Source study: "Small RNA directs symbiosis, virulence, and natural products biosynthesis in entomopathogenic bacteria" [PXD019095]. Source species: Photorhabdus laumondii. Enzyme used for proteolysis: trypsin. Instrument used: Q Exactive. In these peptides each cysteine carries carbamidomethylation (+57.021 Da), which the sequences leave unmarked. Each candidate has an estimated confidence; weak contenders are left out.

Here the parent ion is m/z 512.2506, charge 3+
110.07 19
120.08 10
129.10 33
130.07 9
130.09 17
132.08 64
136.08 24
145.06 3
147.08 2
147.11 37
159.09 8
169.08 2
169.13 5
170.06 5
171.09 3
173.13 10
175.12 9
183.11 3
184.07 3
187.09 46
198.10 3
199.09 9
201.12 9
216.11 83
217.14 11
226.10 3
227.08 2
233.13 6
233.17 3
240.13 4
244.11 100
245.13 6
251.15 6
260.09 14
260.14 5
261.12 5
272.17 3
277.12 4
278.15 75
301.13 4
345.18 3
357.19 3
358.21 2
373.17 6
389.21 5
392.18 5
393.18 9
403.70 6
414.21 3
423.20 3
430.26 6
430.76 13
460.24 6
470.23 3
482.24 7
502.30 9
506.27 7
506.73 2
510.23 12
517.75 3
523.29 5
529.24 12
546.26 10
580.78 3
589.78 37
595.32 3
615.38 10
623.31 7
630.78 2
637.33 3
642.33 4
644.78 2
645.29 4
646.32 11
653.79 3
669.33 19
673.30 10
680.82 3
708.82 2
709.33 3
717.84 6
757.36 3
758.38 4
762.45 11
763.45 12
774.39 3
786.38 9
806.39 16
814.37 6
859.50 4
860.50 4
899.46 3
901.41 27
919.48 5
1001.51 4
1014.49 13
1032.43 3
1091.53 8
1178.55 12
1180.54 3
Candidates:
1) GWISGDLHYLDMK [99%]
Modified residues: none | Calculated monoisotopic mass: 1533.7286 Da | Cleavages seen: 10 of 12
Assigned peaks:
- immonium H, 110.07
- y1-H2O+, 129.10
- y1-NH3+, 130.09
- immonium Y, 136.08
- int. SG, 145.06
- y1+, 147.11
- immonium W, 159.09
- int. IS-CO, 173.13
- int. IS-H2O, 183.11
- int. IS, 201.12
- a2+, 216.11
- b2-H2O+, 226.10
- b2+, 244.11
- int. LH, 251.15
- int. SGD, 260.09
- y2-H2O+, 260.14
- y2-NH3+, 261.12
- y2+, 278.15
- int. HY, 301.13
- b3+, 357.19
- int. ISGD, 373.17
- int. YLD, 392.18
- y3+, 393.18
- y6++, 403.70
- int. LHY, 414.21
- int. GDLH, 423.20
- y7++, 460.24
- y8++, 517.75
- int. DLHY, 529.24
- y9++, 546.26
- y10-H2O++, 580.78
- y10++, 589.78
- y11++, 646.32
- y5+, 669.33
- y6+, 806.39
- y7+, 919.48
- y9+, 1091.53
- y10+, 1178.55
Probable second peptide in the scan: YPFLLVDR (2+, m/z 511.79): y1+ 175.12, y3+ 389.21, y4+ 502.30, y5+ 615.38, y6+ 762.45, y7+ 859.50